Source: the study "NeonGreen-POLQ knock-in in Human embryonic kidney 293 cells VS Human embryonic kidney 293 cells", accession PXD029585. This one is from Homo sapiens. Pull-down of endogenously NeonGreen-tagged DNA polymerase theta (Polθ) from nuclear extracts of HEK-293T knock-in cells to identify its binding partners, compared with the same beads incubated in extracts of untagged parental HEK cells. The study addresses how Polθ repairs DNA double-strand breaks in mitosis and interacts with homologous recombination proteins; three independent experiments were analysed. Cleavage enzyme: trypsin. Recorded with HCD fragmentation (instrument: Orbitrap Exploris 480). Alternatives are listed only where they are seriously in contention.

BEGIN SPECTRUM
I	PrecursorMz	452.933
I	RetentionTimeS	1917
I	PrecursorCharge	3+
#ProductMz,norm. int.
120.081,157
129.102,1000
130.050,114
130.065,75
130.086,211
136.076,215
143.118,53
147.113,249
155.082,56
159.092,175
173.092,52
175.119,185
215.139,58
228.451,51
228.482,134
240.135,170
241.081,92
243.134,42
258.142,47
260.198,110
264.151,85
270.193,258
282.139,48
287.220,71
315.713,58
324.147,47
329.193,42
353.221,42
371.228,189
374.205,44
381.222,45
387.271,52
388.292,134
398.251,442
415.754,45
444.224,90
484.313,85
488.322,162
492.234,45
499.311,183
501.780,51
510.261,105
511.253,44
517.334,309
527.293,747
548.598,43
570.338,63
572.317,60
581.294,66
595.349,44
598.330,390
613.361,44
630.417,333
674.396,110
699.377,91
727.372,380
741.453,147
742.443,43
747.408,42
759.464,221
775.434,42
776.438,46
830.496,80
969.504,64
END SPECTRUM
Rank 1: RLQEAELEKLK
Probability: 99%
Mods: none
Explained intensity: 69%
Observed mass: 1355.777 Da
Peaks accounted for: 147.113 y1+; 260.198 y2+; 388.292 y3+; 517.334 y4+; 630.417 y5+; 315.713 y5++; 759.464 y6+; 830.496 y7+; 415.754 y7++; 270.193 b2+; 398.251 b3+; 527.293 b4+; 264.151 b4++; 598.330 b5+; 727.372 b6+; 969.504 b8+; 129.102 y1-H2O+; 130.086 y1-NH3+; 741.453 y6-H2O+; 742.443 y6-NH3+; 371.228 y6-H2O++; 381.222 b3-NH3+; 510.261 b4-NH3+; 570.338 a5+; 699.377 a6+; 215.139 internal EL-CO; 240.135 internal EK-H2O; 243.134 internal EL; 258.142 internal EK; 484.313 internal LEKL